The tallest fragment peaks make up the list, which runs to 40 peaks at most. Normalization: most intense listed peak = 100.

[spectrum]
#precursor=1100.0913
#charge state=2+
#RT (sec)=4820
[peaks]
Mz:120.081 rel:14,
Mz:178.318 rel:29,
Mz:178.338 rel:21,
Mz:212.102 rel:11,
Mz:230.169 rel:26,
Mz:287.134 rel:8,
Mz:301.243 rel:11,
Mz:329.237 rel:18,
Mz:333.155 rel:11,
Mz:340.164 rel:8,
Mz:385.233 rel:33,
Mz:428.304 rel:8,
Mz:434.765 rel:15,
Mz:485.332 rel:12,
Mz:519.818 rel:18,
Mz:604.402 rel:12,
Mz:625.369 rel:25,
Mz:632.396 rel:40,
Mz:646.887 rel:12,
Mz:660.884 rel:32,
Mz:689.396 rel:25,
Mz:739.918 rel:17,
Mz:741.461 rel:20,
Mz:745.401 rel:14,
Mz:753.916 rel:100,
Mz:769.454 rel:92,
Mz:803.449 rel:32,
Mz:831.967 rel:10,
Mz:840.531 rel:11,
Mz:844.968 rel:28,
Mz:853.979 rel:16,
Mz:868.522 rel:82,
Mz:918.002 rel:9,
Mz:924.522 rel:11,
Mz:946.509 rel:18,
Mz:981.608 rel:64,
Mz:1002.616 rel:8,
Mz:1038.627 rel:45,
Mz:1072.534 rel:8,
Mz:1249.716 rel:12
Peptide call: (tmt)-VVGFHVLGPNAGEVTQGFAA
Posterior probability: 0.99
Alternatives: -
Mods: a TMT 6/10/11-plex tag on the N-terminus; Chemical formula: C98[13C]4H156N25[15N]O28; Protein: Thioredoxin reductase 1, cytoplasmic (TXNRD1, Q16881); Location: 585-604; Precursor neutral mass: 2198.168 Da; Specificity: one end was not made by the enzyme
Fragment assignments: {"b(1)+": 329.24, "b(2)+": 428.30, "b(3)+": 485.33, "b(4)+": 632.40, "b(5)+": 769.45, "b(6)+": 868.52, "b(7)+": 981.61, "b(8)+": 1038.63, "b(10)+": 1249.72, "b(10)++": 625.37, "b(11)++": 660.88, "b(12)++": 689.40, "b(13)++": 753.92, "b(14)++": 803.45, "b(15)++": 853.98, "b(16)++": 918.00, "b(17)++": 946.51, "b(13)-NH3++": 745.40, "b(15)-H2O++": 844.97, "a(1)+": 301.24, "a(4)+": 604.40, "a(5)+": 741.46, "a(6)+": 840.53, "int. PN": 212.10, "int. TQG": 287.13, "int. QGF": 333.16, "int. GPNA": 340.16, "immonium F": 120.08, "intact tag": 230.17}

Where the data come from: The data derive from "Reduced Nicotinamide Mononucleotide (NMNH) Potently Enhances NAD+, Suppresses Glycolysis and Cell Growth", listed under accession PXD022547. Biological source: Homo sapiens. Experimental condition: material: cultured cells. Proteolytic enzyme: trypsin. These are HCD spectra acquired on Orbitrap Fusion Lumos.